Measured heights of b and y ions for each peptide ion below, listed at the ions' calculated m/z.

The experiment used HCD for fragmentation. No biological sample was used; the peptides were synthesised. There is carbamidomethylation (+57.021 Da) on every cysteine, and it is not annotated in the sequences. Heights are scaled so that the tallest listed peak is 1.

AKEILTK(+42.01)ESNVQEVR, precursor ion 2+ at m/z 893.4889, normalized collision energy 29
1231.628[1.00] y10, 1344.712[0.76] y11, 960.474[0.56] y8, 1130.580[0.51] y9, 831.432[0.42] y7, 442.266[0.29] b4, 329.182[0.27] b3, 1457.796[0.24] y12,
200.139[0.23] b2, 555.350[0.22] b5, 1586.838[0.18] y13, 274.187[0.17] y2, 531.289[0.14] y4, 175.119[0.12] y1, 826.503[0.12] b7, 955.546[0.10] b8,
630.357[0.09] y5, 656.398[0.09] b6, 744.400[0.09] y6, 403.230[0.07] y3, 857.970[0.07] y14++, 1255.689[0.05] b11, 565.794[0.02] y9++, 1156.621[0.02] b10,
1383.748[0.02] b12, 1512.790[0.02] b13

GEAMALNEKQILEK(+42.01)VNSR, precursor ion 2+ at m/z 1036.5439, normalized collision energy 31
1128.637[1.00] y9, 1499.818[0.80] y12, 887.495[0.75] y7, 1256.732[0.74] y10, 1000.579[0.71] y8, 258.108[0.61] b3, 1385.775[0.47] y11, 774.410[0.42] y6,
645.368[0.39] y5, 943.512[0.38] y16++, 1612.902[0.32] y13, 376.194[0.28] y3, 475.262[0.28] y4, 842.473[0.27] y14++, 389.149[0.22] b4, 907.993[0.21] y15++,
460.186[0.20] b5, 750.412[0.20] y12++, 806.954[0.20] y13++, 187.071[0.18] b2, 1072.509[0.18] b10, 1683.939[0.16] y14, 1185.593[0.15] b11, 573.270[0.14] b6,
175.119[0.07] y1, 944.451[0.07] b9, 262.151[0.06] y2, 816.356[0.06] b8, 628.870[0.05] y10++

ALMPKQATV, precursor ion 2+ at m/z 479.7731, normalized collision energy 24
643.377[1.00] y6, 185.128[0.43] b2, 387.713[0.37] y7++, 774.418[0.34] y7, 316.169[0.11] b3, 118.086[0.09] y1, 322.192[0.09] y6++, 841.460[0.09] b8,
219.134[0.08] y2, 740.412[0.08] b7, 421.234[0.04] b8++, 546.325[0.03] y5, 669.375[0.01] b6

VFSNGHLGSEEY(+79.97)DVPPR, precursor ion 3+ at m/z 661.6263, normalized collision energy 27
868.867[1.00] y15++, 369.224[0.41] y3, 942.402[0.31] y16++, 247.144[0.16] b2, 468.293[0.12] y4, 758.293[0.11] b13++, 1228.488[0.09] y10, 825.351[0.08] y14++,
583.320[0.07] y5, 768.330[0.06] y13++, 826.349[0.06] y6, 175.119[0.03] y1, 478.200[0.03] y7++, 739.819[0.03] y12++, 1028.480[0.03] b10, 185.116[0.02] y3++,
272.172[0.02] y2, 579.265[0.02] b11++, 671.290[0.02] y11++, 755.383[0.02] b7, 955.392[0.02] y7, 1171.467[0.02] y9, 1515.579[0.02] b13, 334.176[0.01] b3,
700.780[0.01] b12++

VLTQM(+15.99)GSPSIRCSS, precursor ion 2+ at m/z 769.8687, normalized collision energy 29
806.383[1.00] y7, 950.436[0.62] y9, 1097.471[0.49] y10, 663.792[0.26] y12++, 213.160[0.22] b2, 893.415[0.19] y8, 1326.578[0.19] y12, 509.214[0.17] y4,
613.269[0.15] y11++, 589.301[0.09] b5, 622.298[0.09] y5, 1225.530[0.09] y11, 720.334[0.08] y13++, 733.355[0.08] b7, 353.113[0.07] y3, 314.207[0.06] b3,
709.330[0.04] y6

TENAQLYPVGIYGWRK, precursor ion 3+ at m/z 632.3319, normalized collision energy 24
832.949[1.00] y14++, 231.098[0.51] b2, 676.380[0.43] y11++, 619.838[0.42] y10++, 740.409[0.41] y12++, 538.306[0.30] y9++, 775.928[0.30] y13++, 1075.605[0.17] y9,
345.140[0.14] b3, 416.178[0.13] b4, 709.378[0.09] y5, 879.484[0.09] y7, 657.320[0.07] b6, 544.236[0.05] b5, 546.315[0.05] y4, 440.245[0.04] y7++,
897.470[0.04] y15++, 1238.668[0.04] y10, 355.193[0.03] y5++, 820.384[0.03] b7, 147.113[0.01] y1, 822.462[0.01] y6, 978.552[0.01] y8

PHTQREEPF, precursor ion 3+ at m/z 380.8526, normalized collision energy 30
439.709[1.00] b7++, 235.119[0.57] b2, 375.188[0.20] b6++, 263.139[0.18] y2, 488.236[0.13] b8++, 166.086[0.11] y1, 878.411[0.06] b7, 310.667[0.05] b5++,
336.167[0.02] b3, 339.166[0.01] y5++, 392.182[0.01] y3

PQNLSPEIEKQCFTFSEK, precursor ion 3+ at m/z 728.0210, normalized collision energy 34
226.119[1.00] b2, 340.162[0.64] b3, 821.893[0.50] y13++, 918.403[0.50] y7, 147.113[0.49] y1, 363.187[0.45] y3, 1046.461[0.40] y8, 611.304[0.33] y5,
510.256[0.30] y4, 865.409[0.30] y14++, 1174.556[0.30] y9, 1303.599[0.30] y10, 540.278[0.25] b5, 758.372[0.21] y6, 766.373[0.21] b7, 1642.778[0.21] y13,
453.246[0.20] b4, 276.155[0.16] y2, 587.782[0.12] y9++, 879.457[0.10] b8, 708.845[0.09] y11++, 978.972[0.09] y16++, 1416.683[0.09] y11, 773.366[0.07] y12++,
921.951[0.06] y15++, 1043.001[0.06] y17++, 712.846[0.05] b12++

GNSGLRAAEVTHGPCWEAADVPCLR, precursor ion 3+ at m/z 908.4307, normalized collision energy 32
644.355[1.00] y5, 545.286[0.64] y4, 901.456[0.60] y8, 1193.602[0.52] b12, 1056.543[0.42] b11, 1030.499[0.38] y9, 625.815[0.36] b13++, 175.119[0.34] y1,
834.375[0.30] y14++, 597.305[0.28] b12++, 856.427[0.28] b9, 1530.683[0.26] y13, 830.419[0.25] y7, 1216.578[0.25] y10, 1250.624[0.25] b13, 955.496[0.21] b10,
1040.469[0.21] b20++, 759.382[0.19] y6, 754.357[0.18] b15++, 911.918[0.17] b17++, 1473.661[0.12] y12, 727.385[0.10] b8, 737.334[0.08] y12++, 1376.609[0.08] y11,
947.437[0.07] b18++, 982.955[0.07] b19++, 448.234[0.06] y3

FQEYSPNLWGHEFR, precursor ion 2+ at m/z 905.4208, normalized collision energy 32
1155.569[1.00] y9, 276.134[0.78] b2, 1242.601[0.52] y10, 405.177[0.43] b3, 645.310[0.43] y5, 831.390[0.37] y6, 1534.707[0.30] y12, 1405.665[0.28] y11,
322.187[0.20] y2, 944.474[0.13] y7, 578.288[0.12] y9++, 588.289[0.10] y4, 1058.517[0.10] y8, 175.119[0.09] y1, 451.230[0.09] y3, 621.804[0.07] y10++,
568.240[0.04] b4, 655.272[0.04] b5, 529.762[0.01] y8++, 979.452[0.01] b8, 1359.612[0.01] b11

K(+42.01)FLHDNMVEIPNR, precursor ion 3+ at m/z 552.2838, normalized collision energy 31
628.341[1.00] y5, 386.215[0.76] y3, 928.435[0.58] b7, 797.394[0.47] b6, 499.299[0.37] y4, 399.201[0.31] b6++, 727.410[0.23] y6, 1156.546[0.18] b9,
1027.503[0.12] b8, 193.611[0.11] y3++, 175.119[0.10] y1, 464.721[0.09] b7++, 683.351[0.08] b5, 289.162[0.02] y2, 364.208[0.02] y6++, 568.324[0.02] b4,
669.335[0.02] y11++, 742.869[0.02] y12++, 342.179[0.01] b5++

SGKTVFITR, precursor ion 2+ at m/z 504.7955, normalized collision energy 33
736.435[1.00] y6, 635.388[0.50] y5, 536.319[0.45] y4, 175.119[0.14] y1, 374.203[0.13] b4, 273.156[0.12] b3, 432.769[0.12] y7++, 389.251[0.11] y3,
276.167[0.05] y2, 461.279[0.05] y8++, 473.272[0.05] b5, 864.530[0.04] y7, 145.061[0.02] b2, 620.340[0.02] b6, 733.424[0.01] b7, 921.552[0.01] y8

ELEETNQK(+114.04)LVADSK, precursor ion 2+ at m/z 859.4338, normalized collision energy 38
234.145[1.00] y2, 420.209[0.64] y4, 519.277[0.40] y5, 632.361[0.38] y6, 243.134[0.35] b2, 349.172[0.31] y3, 147.113[0.19] y1, 874.499[0.16] y7,
372.177[0.10] b3, 1116.601[0.09] y9, 1217.648[0.07] y10, 1002.558[0.05] y8, 844.368[0.04] b7, 1346.691[0.04] y11, 1475.734[0.04] y12